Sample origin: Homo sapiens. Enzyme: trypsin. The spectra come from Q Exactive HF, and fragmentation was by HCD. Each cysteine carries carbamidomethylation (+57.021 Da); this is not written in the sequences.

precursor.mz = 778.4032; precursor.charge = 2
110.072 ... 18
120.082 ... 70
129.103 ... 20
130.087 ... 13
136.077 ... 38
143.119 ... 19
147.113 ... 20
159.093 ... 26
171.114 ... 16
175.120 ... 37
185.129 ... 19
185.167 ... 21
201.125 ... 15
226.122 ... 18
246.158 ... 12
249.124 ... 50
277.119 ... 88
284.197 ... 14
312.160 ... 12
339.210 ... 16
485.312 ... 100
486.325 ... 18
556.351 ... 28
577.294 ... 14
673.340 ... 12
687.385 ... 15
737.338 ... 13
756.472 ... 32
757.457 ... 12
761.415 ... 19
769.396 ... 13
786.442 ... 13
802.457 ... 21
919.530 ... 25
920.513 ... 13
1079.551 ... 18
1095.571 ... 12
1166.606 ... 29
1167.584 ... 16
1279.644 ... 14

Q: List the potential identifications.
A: FELSCYSLAPQIK (very strong)

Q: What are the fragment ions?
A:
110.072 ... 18 n/a
120.082 ... 70 F immonium
129.103 ... 20 y1-H2O
130.087 ... 13 y1-NH3
136.077 ... 38 Y immonium
143.119 ... 19 n/a
147.113 ... 20 y1
159.093 ... 26 n/a
171.114 ... 16 n/a
175.120 ... 37 n/a
185.129 ... 19 internal LA
185.167 ... 21 n/a
201.125 ... 15 internal LS
226.122 ... 18 internal PQ
246.158 ... 12 n/a
249.124 ... 50 a2
277.119 ... 88 b2
284.197 ... 14 n/a
312.160 ... 12 n/a
339.210 ... 16 n/a
485.312 ... 100 y4
486.325 ... 18 n/a
556.351 ... 28 y5
577.294 ... 14 n/a
673.340 ... 12 n/a
687.385 ... 15 n/a
737.338 ... 13 n/a
756.472 ... 32 y7
757.457 ... 12 n/a
761.415 ... 19 n/a
769.396 ... 13 precursor-H2O 2+
786.442 ... 13 n/a
802.457 ... 21 n/a
919.530 ... 25 y8
920.513 ... 13 n/a
1079.551 ... 18 y9
1095.571 ... 12 n/a
1166.606 ... 29 y10
1167.584 ... 16 n/a
1279.644 ... 14 n/a